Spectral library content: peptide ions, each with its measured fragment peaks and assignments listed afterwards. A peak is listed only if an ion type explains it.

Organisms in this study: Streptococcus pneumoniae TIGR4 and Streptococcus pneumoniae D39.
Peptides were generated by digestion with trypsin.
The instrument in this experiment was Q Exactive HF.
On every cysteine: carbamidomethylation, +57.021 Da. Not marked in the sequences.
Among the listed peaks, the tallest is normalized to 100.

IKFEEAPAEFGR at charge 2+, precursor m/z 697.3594
242.187,37% = b2
640.807,50% = y11²⁺
676.342,100% = y6
747.379,93% = y7
876.434,79% = y8
1005.453,88% = y9
Chance of being right: 99%